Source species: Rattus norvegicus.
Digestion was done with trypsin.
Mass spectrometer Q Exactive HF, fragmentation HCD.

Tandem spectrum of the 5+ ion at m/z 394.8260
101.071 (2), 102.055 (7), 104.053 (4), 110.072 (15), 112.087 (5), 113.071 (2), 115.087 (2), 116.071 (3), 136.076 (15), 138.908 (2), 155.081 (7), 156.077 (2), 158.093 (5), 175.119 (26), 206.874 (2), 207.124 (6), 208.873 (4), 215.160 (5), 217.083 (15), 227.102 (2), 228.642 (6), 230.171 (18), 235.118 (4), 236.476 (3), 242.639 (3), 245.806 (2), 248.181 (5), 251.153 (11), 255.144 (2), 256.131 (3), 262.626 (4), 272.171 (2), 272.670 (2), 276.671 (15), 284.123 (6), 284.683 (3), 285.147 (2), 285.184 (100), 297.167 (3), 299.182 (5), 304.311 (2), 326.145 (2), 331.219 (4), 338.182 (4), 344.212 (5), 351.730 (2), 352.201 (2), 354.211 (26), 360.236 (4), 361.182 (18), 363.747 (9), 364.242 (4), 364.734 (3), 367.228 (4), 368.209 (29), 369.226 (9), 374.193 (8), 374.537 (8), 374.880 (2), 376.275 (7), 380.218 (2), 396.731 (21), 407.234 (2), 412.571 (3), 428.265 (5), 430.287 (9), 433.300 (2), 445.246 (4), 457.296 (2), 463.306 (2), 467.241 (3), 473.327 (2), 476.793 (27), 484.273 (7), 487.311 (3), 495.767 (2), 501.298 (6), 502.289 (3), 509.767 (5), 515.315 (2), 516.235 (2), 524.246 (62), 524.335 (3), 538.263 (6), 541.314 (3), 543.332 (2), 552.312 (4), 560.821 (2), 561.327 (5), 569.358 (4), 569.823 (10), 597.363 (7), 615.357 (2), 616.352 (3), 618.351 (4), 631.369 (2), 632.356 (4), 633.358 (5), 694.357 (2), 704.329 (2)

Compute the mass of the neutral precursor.
1969.094 Da, i.e. (m/z − 1.00728) × 5.

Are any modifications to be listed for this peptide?
Modified: yes (a TMT 6/10/11-plex tag on the N-terminus and a TMT 6/10/11-plex tag on K10).

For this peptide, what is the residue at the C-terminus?
R, that is, arginine.

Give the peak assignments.
175.12: y1 +R | 272.17: y2 +P | 369.23: y3 +P | 363.75: y4++ +K(tmt) | 428.27: y5++ +E | 476.79: y6++ +P | 541.31: y7++ +E | 569.82: y8++ +G | 380.22: y8+++ | 618.35: y9++ +P | 412.57: y9+++ | 501.30: b2 +(tmt)-RD | 251.15: b2++ | 368.21: b4++ +PH | 245.81: b4+++ | 445.25: b6++ +PG | 297.17: b6+++ | 509.77: b7++ +E | 158.09: y1-NH3 | 255.14: y2-NH3 | 352.20: y3-NH3 | 560.82: y8-H2O++ | 484.27: b2-NH3 | 242.64: b2-NH3++ | 284.12: int PGE | 102.06: E immonium | 110.07: H immonium | 112.09: R-NH3 immonium | 230.17: tag ion

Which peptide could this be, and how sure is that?
  (tmt)-RDPHPGEPEK(tmt)PPR (firm)

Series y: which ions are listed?
y1, y2, y3, y4, y5, y6, y7, y8 and y9.

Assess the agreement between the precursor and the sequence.
A theoretical m/z of 394.8253 puts the error at +1.9 ppm.

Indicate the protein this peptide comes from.
Myelin expression factor 2 (Myef2, A0A0G2K402), residues 25 to 37 (not unique: other genes encoding it, 1).

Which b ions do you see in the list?
b2, b4, b6 and b7.